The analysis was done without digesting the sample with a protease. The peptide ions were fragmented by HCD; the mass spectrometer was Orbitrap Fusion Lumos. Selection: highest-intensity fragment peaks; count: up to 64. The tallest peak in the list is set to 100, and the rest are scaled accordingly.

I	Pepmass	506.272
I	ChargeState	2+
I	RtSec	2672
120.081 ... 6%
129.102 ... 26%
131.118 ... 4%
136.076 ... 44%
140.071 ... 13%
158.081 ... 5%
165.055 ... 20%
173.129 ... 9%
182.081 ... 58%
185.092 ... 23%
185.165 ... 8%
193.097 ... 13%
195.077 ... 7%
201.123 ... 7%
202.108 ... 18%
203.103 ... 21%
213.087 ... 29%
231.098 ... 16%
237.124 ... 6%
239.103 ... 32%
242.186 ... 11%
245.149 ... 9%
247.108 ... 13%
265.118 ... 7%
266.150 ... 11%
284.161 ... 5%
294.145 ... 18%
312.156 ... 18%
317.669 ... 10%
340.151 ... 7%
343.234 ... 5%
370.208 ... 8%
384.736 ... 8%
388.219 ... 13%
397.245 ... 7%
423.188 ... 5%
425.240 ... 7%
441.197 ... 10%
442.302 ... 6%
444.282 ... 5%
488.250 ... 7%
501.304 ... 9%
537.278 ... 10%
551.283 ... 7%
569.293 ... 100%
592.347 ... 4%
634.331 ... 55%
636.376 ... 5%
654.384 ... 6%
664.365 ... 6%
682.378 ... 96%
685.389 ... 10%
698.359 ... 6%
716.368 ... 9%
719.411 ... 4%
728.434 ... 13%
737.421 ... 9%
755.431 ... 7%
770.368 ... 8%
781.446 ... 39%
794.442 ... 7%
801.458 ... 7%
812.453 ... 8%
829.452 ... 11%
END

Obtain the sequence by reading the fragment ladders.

At charge 2+, a precursor m/z of 506.272 gives a neutral mass of 1010.529 Da.

From the C-terminus, the y series, with water plus one proton (19.018) as its origin:
y1 182.081: +163.063 = Y
y2 239.103: +57.022 = G
y3 340.151: +101.048 = T
y4 441.197: +101.046 = T
y5 569.293: +128.096 = K
y6 682.378: +113.085 = L/I
y7 781.446: +99.068 = V
Gap between the last y ion and the whole peptide (MH+): 230.09 = possibly E + T, or M + V (order not shown)

What the steps support is [230.09]VLKTTGY; they leave the rest open. Read L as L or I.

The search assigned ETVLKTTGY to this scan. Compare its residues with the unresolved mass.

230.09 = ET (calculated 230.090)
Total: 1010.528 Da calculated, 1010.529 Da from the precursor.

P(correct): 0.99
What each peak is: 182.08 (y1), 239.10 (y2), 340.15 (y3), 441.20 (y4), 569.29 (y5), 682.38 (y6), 781.45 (y7), 231.10 (b2), 423.19 (y4-18), 551.28 (y5-18), 664.37 (y6-18), 213.09 (b2-18), 312.16 (b3-18), 425.24 (b4-18), 654.38 (b6-18), 755.43 (b7-18), 812.45 (b8-18), 203.10 (a2), 173.13 (int TV-28), 201.12 (int TV), 242.19 (int LK), 343.23 (int LKT), 388.22 (int KTTG), 442.30 (int TVLK), 444.28 (int LKTT), 136.08 (Y immonium)